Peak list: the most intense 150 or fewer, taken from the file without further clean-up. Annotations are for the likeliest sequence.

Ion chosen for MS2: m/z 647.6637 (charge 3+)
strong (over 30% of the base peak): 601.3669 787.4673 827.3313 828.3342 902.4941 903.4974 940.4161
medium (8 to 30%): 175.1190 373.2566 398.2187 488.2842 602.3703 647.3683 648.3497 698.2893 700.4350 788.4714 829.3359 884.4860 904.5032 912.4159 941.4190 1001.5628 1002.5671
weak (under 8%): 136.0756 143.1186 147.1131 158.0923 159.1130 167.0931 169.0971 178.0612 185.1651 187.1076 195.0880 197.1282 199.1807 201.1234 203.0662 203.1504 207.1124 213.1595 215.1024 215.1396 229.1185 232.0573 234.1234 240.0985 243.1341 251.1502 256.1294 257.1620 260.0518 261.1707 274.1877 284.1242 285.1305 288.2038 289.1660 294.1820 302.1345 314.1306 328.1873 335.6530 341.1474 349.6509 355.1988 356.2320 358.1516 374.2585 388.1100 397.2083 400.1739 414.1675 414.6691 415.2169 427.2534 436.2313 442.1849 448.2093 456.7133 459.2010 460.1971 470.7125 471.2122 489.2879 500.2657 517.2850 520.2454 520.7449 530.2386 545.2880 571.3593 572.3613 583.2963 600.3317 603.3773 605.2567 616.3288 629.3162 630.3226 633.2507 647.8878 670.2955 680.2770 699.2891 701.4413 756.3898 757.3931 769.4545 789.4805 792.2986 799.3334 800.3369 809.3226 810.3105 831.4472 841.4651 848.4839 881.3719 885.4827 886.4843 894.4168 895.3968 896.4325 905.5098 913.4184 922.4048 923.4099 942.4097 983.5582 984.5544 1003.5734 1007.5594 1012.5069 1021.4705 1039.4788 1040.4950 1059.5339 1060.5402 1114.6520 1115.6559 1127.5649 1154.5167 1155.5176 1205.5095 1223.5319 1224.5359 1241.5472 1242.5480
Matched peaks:
ion	m/z
y1	175.1190
y2	274.1877
y3	373.2566
y4	488.2842
y5	601.3669
y6	700.4350
y7	787.4673
y8	902.4941
y9	1001.5628
y10	1114.6520
b2	195.0880
b3	358.1516
b4	459.2010
b6(2+)	314.1306
b7	698.2893
b7(2+)	349.6509
b8	827.3313
b8(2+)	414.1675
b9	940.4161
b9(2+)	470.7125
b10	1039.4788
b10(2+)	520.2454
b11	1154.5167
b12	1241.5472
y1-NH3	158.0923
y2-NH3	257.1620
y3-NH3	356.2320
y7-H2O	769.4545
y8-H2O	884.4860
y9-H2O	983.5582
b7-H2O	680.2770
b8-H2O	809.3226
b9-H2O	922.4048
b10-H2O	1021.4705
b12-H2O	1223.5319
a2	167.0931
a7	670.2955
a8	799.3334
a9	912.4159
SV-CO internal	159.1130
SV-H2O internal	169.0971
LV-CO internal	185.1651
SV internal	187.1076
LD-CO internal	201.1234
DS internal	203.0662
LV internal	213.1595
VD internal	215.1024
EL-CO internal	215.1396
LD internal	229.1185
E[-18.0106]GA internal	240.0985
EL internal	243.1341
VDS-H2O internal	284.1242
VDS internal	302.1345
LVD internal	328.1873
TE[-18.0106]GA internal	341.1474
LVDS internal	415.2169
VLDV internal	427.2534
imm(Y)	136.0756
VDS-H2O internal+i	285.1305
y3+i	374.2585
b8(2+)+i	414.6691
b9(2+)+i	471.2122
y4+i	489.2879
b10(2+)+i	520.7449
y5+i	602.3703
y5+2i	603.3773
b7+i	699.2891
y6+i	701.4413
y7+i	788.4714
y7+2i	789.4805
a8+i	800.3369
b8+i	828.3342
b8+2i	829.3359
y8-H2O+i	885.4827
y8-H2O+2i	886.4843
y8+i	903.4974
y8+2i	904.5032
y8+3i	905.5098
a9+i	913.4184
b9-H2O+i	923.4099
b9+i	941.4190
y9-H2O+i	984.5544
y9+i	1002.5671
y9+2i	1003.5734
y10+i	1115.6559
b11+i	1155.5176
b12-H2O+i	1224.5359
b12+i	1242.5480
Sequence: GHYTE[-18.0106]GAELVDSVLDVVR
How sure: 75%
Alternative assignments: GHYT[-18.0106]EGAELVDSVLDVVR (15%)
The peaks do not settle the modification site.

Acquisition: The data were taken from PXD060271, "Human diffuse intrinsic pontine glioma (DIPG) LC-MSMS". organism=Homo sapiens. For digestion, trypsin was used. Measured on Q Exactive HF (HCD).